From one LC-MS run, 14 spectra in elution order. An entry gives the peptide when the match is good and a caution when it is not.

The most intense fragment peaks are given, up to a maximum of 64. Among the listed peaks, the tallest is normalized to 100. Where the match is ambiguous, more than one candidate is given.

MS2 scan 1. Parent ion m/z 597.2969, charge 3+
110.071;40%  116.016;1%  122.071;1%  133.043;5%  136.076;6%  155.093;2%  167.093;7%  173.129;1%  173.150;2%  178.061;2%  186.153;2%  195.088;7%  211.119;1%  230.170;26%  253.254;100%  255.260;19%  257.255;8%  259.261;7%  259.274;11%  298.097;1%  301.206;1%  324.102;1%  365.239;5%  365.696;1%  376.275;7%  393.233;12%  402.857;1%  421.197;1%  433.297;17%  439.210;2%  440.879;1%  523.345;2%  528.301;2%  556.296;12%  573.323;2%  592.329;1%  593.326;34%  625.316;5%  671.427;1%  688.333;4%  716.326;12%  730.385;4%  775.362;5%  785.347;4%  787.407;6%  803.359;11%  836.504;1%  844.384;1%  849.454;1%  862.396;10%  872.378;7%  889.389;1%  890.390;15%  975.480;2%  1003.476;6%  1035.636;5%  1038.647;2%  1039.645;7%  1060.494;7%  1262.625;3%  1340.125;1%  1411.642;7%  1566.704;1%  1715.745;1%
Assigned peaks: nothing assigned
Peptide matches: no confident match

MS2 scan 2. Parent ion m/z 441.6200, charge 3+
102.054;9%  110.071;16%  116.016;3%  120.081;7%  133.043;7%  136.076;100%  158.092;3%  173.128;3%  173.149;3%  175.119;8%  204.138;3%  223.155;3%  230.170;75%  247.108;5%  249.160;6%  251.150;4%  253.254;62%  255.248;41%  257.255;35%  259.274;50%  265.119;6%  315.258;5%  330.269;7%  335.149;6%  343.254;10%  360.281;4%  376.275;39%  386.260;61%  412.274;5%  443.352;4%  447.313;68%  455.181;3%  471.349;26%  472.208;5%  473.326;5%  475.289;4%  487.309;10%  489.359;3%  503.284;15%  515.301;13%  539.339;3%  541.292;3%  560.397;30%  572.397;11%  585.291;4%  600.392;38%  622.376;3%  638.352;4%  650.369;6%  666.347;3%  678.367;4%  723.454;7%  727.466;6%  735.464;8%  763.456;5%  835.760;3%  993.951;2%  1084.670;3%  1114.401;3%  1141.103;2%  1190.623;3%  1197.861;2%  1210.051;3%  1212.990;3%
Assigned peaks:
y(1) 376.275
y(2) 447.313
y(3) 560.397
y(4) 723.454
b(2) 471.349
b(3) 600.392
b(4) 763.456
a(2) 443.352
a(3) 572.397
a(4) 735.464
internal K[TMT6plex]EY 650.369
immonium E 102.054
immonium Y 136.076
tag ion 230.170
Peptide matches:
- IK[TMT6plex]EYLAK[TMT6plex] (very strong, 98%)
Precursor mass error: +0.5 ppm

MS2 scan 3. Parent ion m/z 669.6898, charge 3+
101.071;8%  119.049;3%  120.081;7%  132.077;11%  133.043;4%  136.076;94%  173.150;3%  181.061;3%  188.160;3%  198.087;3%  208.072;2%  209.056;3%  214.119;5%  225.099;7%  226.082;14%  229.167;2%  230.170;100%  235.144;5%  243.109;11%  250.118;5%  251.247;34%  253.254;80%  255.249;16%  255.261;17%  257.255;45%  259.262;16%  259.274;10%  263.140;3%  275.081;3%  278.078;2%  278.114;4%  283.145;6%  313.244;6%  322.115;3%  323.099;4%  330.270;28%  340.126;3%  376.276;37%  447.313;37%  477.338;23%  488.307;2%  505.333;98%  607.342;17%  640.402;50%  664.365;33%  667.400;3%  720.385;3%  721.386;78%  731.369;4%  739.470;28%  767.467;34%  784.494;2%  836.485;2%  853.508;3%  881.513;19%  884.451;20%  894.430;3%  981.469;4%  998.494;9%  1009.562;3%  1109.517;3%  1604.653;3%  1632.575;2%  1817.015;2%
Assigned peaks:
y(1) 376.276
y(2) 447.313
y(3) 607.342
y(4) 664.365
y(5) 721.386
y(6) 884.451
y(7) 998.494
b(2) 505.333
b(4) 767.467
b(5) 881.513
b(6) 1009.562
y(7)-NH3 981.469
y(8)-NH3 1109.517
b(2)-NH3 488.307
a(1) 330.270
a(2) 477.338
a(3) 640.402
a(4) 739.470
a(5) 853.508
internal VN 214.119
internal YV-CO 235.144
internal NQ 243.109
internal NY-CO 250.118
internal YV 263.140
internal GGC[Carbamidomethyl] 275.081
internal NY 278.114
immonium Q 101.071
immonium F 120.081
immonium C(cam) 133.043
immonium Y 136.076
tag ion 230.170
Peptide matches:
- K[TMT6plex]FYVNQNYGGC[Carbamidomethyl]AK[TMT6plex] (moderate, 75%)
- [TMT6plex]-KFYVNQNYGGC[Carbamidomethyl]AK[TMT6plex] (very weak, 20%)
The doubt is over which residue is modified.

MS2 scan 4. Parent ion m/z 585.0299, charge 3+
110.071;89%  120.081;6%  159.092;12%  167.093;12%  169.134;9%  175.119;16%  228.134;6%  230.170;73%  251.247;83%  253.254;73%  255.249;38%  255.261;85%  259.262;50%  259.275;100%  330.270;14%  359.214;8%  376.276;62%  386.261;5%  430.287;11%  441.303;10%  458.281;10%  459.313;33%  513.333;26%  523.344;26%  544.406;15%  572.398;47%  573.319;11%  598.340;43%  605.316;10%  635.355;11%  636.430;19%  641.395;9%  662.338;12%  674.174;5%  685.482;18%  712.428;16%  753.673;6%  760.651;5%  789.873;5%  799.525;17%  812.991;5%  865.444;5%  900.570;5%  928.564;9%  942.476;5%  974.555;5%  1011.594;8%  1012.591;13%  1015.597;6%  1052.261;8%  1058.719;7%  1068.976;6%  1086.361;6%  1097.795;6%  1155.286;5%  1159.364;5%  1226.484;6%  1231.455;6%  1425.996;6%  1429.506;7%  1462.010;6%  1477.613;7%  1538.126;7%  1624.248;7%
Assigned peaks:
y(1) 376.276
y(2) 513.333
y(3) 641.395
y(4) 712.428
b(2) 459.313
b(3) 572.398
b(4) 685.482
b(5) 799.525
b(6) 928.564
b(2)-H2O 441.303
a(1) 330.270
a(3) 544.406
a(6) 900.570
immonium H 110.071
tag ion 230.170
Peptide matches:
- K[TMT6plex]TILNEIAQHK[TMT6plex] (very strong, 99%)
Precursor mass error: +0.9 ppm

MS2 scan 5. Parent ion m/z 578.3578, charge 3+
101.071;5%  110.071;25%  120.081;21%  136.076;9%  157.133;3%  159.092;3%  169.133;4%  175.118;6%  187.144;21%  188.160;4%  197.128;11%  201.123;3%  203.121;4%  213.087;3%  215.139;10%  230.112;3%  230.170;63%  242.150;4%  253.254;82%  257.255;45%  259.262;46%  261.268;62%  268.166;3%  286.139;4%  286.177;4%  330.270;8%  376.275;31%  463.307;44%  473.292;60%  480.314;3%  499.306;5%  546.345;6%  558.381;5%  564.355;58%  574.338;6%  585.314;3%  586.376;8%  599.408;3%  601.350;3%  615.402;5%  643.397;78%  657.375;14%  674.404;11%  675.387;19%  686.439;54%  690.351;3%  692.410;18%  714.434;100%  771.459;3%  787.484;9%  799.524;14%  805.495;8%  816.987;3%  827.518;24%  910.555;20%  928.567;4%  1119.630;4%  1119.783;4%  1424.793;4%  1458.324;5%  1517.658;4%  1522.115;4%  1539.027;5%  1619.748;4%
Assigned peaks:
y(1) 376.275
y(2) 463.307
y(3) 564.355
y(4) 692.410
y(5) 805.495
b(2) 473.292
b(3) 586.376
b(4) 643.397
b(5) 714.434
b(6) 827.518
b(7) 928.567
y(3)-H2O 546.345
y(4)-H2O 674.404
y(4)-NH3 675.387
y(5)-H2O 787.484
b(7)-H2O 910.555
a(1) 330.270
a(3) 558.381
a(4) 615.402
a(5) 686.439
a(6) 799.524
internal LT-CO 187.144
internal LT-H2O 197.128
internal LT 215.139
internal QT 230.112
internal LQ 242.150
internal ALT-H2O 268.166
internal DLG 286.139
internal ALT 286.177
immonium Q 101.071
tag ion 230.170
Peptide matches:
- K[TMT6plex]DLGALTLQTSK[TMT6plex] (very strong, 99%)
Precursor mass error: +0.9 ppm

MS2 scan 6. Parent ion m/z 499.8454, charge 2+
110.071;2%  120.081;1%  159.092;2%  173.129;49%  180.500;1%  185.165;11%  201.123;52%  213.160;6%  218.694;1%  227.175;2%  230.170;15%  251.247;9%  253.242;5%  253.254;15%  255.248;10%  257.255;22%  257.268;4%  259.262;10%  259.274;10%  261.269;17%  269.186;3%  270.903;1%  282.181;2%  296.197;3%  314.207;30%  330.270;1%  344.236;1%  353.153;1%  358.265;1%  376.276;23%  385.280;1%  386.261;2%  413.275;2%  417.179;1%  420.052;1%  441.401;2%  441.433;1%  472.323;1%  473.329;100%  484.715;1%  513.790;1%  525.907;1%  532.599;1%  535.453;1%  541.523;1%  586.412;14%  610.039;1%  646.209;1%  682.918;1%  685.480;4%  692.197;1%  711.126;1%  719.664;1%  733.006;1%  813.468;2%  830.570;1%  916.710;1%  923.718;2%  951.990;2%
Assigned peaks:
y(1) 376.276
y(2) 473.329
y(3) 586.412
y(4) 685.480
b(2) 201.123
b(3) 314.207
b(4) 413.275
y(1)-H2O 358.265
b(3)-H2O 296.197
a(2) 173.129
a(4) 385.280
internal LV-CO 185.165
internal LV 213.160
internal LL 227.175
tag ion 230.170
Peptide matches:
- SLLVIPK[TMT6plex] (strong, 95%)
Precursor mass error: +2.4 ppm

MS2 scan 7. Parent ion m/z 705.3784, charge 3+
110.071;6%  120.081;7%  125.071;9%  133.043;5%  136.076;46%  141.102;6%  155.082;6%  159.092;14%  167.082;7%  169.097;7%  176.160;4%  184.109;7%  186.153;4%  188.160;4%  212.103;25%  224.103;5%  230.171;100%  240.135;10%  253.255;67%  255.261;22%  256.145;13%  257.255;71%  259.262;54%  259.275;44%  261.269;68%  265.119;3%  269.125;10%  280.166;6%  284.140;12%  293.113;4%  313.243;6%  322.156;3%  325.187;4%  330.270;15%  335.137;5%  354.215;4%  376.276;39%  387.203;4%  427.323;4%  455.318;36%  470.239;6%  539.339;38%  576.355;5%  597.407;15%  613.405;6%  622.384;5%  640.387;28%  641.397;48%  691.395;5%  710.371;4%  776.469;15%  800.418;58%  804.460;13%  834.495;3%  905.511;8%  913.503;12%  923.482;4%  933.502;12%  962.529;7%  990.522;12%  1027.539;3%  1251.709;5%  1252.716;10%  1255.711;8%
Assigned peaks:
y(1) 376.276
y(2) 539.339
y(3) 640.387
y(4) 800.418
y(5) 913.503
y(6) 1027.539
b(2) 455.318
b(3) 641.397
b(4) 804.460
b(5) 933.502
b(6) 990.522
a(1) 330.270
a(2) 427.323
a(3) 613.405
a(4) 776.469
a(5) 905.511
a(6) 962.529
internal GPN 269.125
internal PNI 325.187
immonium C(cam) 133.043
immonium Y 136.076
immonium W 159.092
tag ion 230.171
Peptide matches:
- K[TMT6plex]PWYEGPNIC[Carbamidomethyl]TYK[TMT6plex] (very strong, 99%)
Precursor mass error: +2.9 ppm

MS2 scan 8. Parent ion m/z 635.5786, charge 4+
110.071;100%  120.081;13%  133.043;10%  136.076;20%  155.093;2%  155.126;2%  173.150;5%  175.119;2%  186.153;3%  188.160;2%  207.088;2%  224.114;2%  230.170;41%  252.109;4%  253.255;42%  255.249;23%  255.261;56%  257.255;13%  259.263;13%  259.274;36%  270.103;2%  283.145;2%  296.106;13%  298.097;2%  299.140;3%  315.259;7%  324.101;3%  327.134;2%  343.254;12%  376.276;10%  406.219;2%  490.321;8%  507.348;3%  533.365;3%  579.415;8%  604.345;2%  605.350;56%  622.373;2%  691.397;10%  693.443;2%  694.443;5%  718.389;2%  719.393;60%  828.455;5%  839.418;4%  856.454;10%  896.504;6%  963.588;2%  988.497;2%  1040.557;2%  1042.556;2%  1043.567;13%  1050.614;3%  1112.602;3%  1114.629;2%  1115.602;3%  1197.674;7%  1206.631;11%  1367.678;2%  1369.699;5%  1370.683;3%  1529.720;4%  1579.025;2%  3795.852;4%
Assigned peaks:
y(1) 376.276
y(4) 963.588
y(5) 1050.614
b(1) 343.254
b(2) 490.321
b(3) 605.350
b(4) 719.393
b(5) 856.454
b(5)-NH3 839.418
a(1) 315.259
a(4) 691.397
a(5) 828.455
internal NH-CO 224.114
internal NH 252.109
internal HC[Carbamidomethyl]-CO 270.103
internal C[Carbamidomethyl]Y-CO 296.106
internal HC[Carbamidomethyl] 298.097
internal YY-CO 299.140
internal C[Carbamidomethyl]Y 324.101
internal YY 327.134
immonium H 110.071
immonium F 120.081
immonium C(cam) 133.043
immonium Y 136.076
tag ion 230.170
Peptide matches:
- [TMT6plex]-LFN[Deamidated]NHC[Carbamidomethyl]YYFSDDK[TMT6plex]K[TMT6plex] (very strong, 98%)
Precursor mass error: +1.2 ppm

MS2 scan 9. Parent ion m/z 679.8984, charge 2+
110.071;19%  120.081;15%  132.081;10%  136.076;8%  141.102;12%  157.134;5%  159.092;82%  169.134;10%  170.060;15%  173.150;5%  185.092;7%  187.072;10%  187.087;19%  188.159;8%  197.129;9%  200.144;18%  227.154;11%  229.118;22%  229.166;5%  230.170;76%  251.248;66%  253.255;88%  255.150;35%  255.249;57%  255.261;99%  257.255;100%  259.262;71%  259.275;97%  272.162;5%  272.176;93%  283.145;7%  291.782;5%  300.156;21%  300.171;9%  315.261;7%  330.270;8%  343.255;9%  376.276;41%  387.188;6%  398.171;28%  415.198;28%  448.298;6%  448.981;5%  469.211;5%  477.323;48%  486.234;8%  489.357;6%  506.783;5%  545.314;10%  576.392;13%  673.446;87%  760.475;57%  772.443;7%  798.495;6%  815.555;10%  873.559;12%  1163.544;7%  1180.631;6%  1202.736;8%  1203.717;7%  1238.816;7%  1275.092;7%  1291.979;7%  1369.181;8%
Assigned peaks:
y(1) 376.276
y(2) 477.323
y(3) 576.392
y(4) 673.446
y(5) 760.475
y(6) 873.559
b(2) 300.171
b(3) 415.198
b(4) 486.234
a(2) 272.176
internal ALS 272.162
internal IDA 300.156
internal DALS 387.188
immonium W 159.092
tag ion 230.170
Peptide matches:
- WIDALSPVTK[TMT6plex] (very strong, 99%)
Precursor mass error: +1.0 ppm

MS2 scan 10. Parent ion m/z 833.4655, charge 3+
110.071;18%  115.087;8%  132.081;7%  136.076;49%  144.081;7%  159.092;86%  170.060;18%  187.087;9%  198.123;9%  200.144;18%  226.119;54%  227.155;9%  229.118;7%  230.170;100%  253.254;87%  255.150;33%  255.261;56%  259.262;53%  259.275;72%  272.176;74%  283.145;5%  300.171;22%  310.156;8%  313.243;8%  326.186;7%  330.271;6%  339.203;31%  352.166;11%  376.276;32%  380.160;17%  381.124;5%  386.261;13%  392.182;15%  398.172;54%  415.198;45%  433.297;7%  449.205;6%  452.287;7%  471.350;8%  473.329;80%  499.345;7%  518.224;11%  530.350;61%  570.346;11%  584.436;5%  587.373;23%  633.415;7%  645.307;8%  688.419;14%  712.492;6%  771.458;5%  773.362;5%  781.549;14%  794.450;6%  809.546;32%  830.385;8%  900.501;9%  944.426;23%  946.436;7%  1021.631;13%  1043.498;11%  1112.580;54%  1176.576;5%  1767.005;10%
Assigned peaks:
y(1) 376.276
y(2) 473.329
y(3) 587.373
y(4) 688.419
y(8) 1176.576
b(2) 300.171
b(3) 415.198
y(3)-NH3 570.346
y(5)-CH4SO 771.458
y(6)-CH4SO 900.501
y(8)-CH4SO 1112.580
a(2) 272.176
internal PQL 339.203
internal PQLI 452.287
internal LIK[TMT6plex] 584.436
internal QLIK[TMT6plex] 712.492
internal PQLIK[TMT6plex] 809.546
immonium W 159.092
tag ion 230.170
Peptide matches:
- WLDVPQLIK[TMT6plex]PDEM[Oxidation]TNPK[TMT6plex] (strong, 90%)
Precursor mass error: +3.6 ppm

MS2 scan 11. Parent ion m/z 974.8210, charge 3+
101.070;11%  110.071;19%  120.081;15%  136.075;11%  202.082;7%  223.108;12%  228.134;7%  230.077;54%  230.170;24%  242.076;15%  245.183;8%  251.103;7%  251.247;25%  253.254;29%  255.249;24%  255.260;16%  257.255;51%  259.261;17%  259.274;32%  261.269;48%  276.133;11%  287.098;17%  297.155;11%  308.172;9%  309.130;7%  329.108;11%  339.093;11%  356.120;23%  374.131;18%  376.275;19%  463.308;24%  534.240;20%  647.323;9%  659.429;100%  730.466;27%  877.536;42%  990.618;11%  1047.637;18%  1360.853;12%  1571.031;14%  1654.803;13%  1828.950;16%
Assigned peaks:
y(1) 376.275
y(2) 463.308
y(4) 659.429
y(5) 730.466
y(6) 877.536
y(7) 990.618
y(8) 1047.637
b(2) 230.077
b(3) 287.098
b(4) 374.131
b(4)-H2O 356.120
a(2) 202.082
internal SY-CO 223.108
internal IGG 228.134
internal SY 251.103
internal FQ 276.133
internal HGI 308.172
internal NHG 309.130
internal PQNHG 534.240
internal PQNHGI 647.323
immonium Q 101.070
immonium H 110.071
immonium F 120.081
immonium Y 136.075
tag ion 230.170
Peptide matches:
- NDGSIGGISYFQC[Carbamidomethyl]PQNHGIFAPVSK[TMT6plex] (strong, 90%)
Precursor mass error: +2.7 ppm

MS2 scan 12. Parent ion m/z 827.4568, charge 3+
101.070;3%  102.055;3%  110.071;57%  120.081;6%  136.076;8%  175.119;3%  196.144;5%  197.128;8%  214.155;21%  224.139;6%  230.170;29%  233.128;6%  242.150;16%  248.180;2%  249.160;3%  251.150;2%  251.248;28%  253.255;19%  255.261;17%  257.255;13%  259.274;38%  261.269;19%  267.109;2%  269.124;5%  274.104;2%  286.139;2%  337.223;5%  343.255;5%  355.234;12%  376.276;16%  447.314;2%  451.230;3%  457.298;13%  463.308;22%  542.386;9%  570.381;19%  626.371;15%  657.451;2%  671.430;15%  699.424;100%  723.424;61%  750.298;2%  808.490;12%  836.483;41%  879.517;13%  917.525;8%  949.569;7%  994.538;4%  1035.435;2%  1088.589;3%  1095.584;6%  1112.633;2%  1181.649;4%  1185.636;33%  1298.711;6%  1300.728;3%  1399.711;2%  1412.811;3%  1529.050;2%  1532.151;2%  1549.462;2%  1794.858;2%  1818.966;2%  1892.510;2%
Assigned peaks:
y(1) 376.276
y(2) 463.308
y(3) 626.371
y(4) 723.424
y(6) 879.517
y(7) 994.538
y(8) 1095.584
b(1) 343.255
b(2) 457.298
b(3) 570.381
b(4) 699.424
b(5) 836.483
b(6) 949.569
b(7) 1112.633
b(8)-H2O 1181.649
a(3) 542.386
a(4) 671.430
a(5) 808.490
internal VP 197.128
internal HL 251.150
internal EH 267.109
internal TN[Deamidated]G 274.104
immonium E 102.055
immonium H 110.071
immonium Y 136.076
tag ion 230.170
Peptide matches:
- [TMT6plex]-LNIEHLYSSVTN[Deamidated]GVPYSK[TMT6plex] (strong, 90%)
Precursor mass error: +4.9 ppm

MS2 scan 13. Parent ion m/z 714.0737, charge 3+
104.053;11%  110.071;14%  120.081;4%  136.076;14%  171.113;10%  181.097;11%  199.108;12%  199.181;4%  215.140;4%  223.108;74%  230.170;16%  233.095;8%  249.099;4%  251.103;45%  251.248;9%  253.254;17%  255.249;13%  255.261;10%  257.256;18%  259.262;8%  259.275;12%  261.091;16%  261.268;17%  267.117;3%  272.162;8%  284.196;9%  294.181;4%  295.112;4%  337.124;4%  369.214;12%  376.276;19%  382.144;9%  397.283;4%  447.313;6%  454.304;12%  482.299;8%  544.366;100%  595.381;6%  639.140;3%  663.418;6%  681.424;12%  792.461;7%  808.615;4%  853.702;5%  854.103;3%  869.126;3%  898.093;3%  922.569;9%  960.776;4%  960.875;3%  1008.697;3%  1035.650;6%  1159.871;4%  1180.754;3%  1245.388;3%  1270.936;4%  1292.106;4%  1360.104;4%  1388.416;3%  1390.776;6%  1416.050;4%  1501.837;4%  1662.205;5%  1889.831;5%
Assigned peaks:
y(1) 376.276
y(2) 447.313
y(3) 544.366
y(4) 681.424
y(6) 922.569
y(7) 1035.650
b(2) 251.103
b(3) 382.144
y(4)-H2O 663.418
y(5)-NH3 792.461
b(2)-H2O 233.095
a(2) 223.108
internal LG 171.113
internal PT-H2O 181.097
internal PT 199.108
internal TL 215.140
internal ME 261.091
internal YM-CO 267.117
internal TLG 272.162
internal LGL 284.196
internal YM 295.112
internal PTLG 369.214
internal LGLI 397.283
internal PTLGL 482.299
internal PTLGLI 595.381
immonium M 104.053
immonium H 110.071
immonium Y 136.076
tag ion 230.170
Peptide matches:
- SYMEIPTLGLIIQHPAK[TMT6plex] (very strong, 99%)
Precursor mass error: +1.3 ppm

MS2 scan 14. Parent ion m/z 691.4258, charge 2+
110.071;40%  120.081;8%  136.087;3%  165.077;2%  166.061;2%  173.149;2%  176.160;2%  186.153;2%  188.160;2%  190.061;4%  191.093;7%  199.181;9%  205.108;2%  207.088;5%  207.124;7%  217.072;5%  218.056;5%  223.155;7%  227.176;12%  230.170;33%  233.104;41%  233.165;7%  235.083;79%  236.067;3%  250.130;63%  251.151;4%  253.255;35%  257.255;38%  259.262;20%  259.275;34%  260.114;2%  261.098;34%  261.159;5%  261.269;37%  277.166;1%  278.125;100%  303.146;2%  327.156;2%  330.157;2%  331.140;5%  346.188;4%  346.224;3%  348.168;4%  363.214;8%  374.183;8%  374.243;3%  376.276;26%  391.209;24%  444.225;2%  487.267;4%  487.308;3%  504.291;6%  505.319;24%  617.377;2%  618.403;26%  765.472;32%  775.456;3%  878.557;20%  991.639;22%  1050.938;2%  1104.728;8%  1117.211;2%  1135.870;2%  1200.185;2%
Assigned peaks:
y(1) 376.276
y(2) 505.319
y(4) 765.472
b(2) 261.159
b(3) 374.243
b(5) 617.377
y(2)-H2O 487.308
a(2) 233.165
immonium F 120.081
tag ion 230.170
Peptide matches:
- LFISRLFEK[TMT6plex] (moderate, 65%)

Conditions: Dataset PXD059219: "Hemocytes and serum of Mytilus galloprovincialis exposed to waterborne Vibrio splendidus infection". This one is from Mytilus galloprovincialis. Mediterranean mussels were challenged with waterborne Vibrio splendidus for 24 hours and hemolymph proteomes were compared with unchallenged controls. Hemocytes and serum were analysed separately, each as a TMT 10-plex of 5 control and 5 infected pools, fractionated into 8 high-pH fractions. Protease for the digest: trypsin. The instrument used was LTQ Orbitrap Elite.